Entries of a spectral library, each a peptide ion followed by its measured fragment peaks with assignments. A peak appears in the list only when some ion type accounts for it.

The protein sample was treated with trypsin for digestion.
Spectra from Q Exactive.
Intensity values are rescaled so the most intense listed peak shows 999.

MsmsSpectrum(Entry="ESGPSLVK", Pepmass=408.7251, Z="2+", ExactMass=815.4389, peaks=[
    (147.113, 999, "y1"),
    (272.178, 860, "y5^2+"),
    (446.297, 695, "y4"),
    (246.181, 649, "y2"),
    (600.371, 611, "y6"),
    (130.086, 593, "y1-NH3"),
    (543.349, 536, "y5"),
    (199.071, 513, "b2-H2O"),
    (129.102, 381, "y1-H2O"),
    (359.264, 283, "y3"),
    (155.081, 258, "GP internal"),
    (687.404, 253, "y7"),
    (127.087, 249, "GP-CO internal"),
    (298.177, 199, "PSL internal"),
    (189.087, 197, "a2"),
    (224.103, 179, "SGP-H2O internal"),
    (167.081, 167, "PS-H2O internal"),
    (201.123, 151, "SL internal"),
    (440.179, 139, "b5-H2O"),
    (242.114, 119, "SGP internal"),
    (300.690, 114, "y6^2+"),
    (157.097, 110, "PS-CO internal"),
    (280.165, 100, "PSL-H2O internal"),
    (397.244, 91, "PSLV internal"),
    (185.092, 87, "PS internal"),
    (355.198, 84, "GPSL internal"),
    (428.288, 77, "y4-H2O"),
    (145.061, 74, "SG internal"),
    (291.684, 58, "y6-H2O^2+"),
    (173.128, 54, "SL-CO internal"),
    (217.082, 50, "b2")
])
Reliability: 99%